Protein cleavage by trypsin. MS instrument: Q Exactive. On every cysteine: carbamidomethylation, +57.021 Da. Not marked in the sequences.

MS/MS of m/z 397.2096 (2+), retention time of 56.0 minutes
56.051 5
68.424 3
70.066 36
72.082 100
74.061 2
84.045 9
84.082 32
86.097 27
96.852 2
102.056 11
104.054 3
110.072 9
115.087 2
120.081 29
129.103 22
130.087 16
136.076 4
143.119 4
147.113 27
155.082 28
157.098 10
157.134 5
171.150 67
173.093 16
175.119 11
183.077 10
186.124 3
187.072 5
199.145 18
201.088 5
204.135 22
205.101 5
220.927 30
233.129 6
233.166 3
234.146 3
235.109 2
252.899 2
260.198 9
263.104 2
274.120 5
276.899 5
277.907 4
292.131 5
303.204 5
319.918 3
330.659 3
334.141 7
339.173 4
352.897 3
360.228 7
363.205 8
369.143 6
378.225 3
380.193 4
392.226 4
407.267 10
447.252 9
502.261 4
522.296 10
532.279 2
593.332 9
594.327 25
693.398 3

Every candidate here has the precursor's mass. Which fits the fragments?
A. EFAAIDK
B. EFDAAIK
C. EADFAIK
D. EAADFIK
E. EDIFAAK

Final answer: D, EAADFIK. Matched b and y ions: 2 for A, 2 for B, 4 for C, 6 for D and 1 for E.

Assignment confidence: 99%
Explained peaks: 84.082 K-NH3 immonium, 120.081 F immonium, 86.097 L/I immonium, 147.113 y1, 129.103 y1-H2O, 173.093 a2, 130.087 y1-NH3, 102.056 a1, 407.267 y3, 522.296 y4, 183.077 b2-H2O, 593.332 y5, 260.198 y2, 84.045 E-H2O immonium, 334.141 ADF internal, 369.143 b4-H2O, 201.088 b2
Likely also present: VVFSGVGK/2 at m/z 396.74, with 199.145 b2, 204.135 y2, 303.204 y3, 360.228 y4, 594.327 y6, 693.398 y7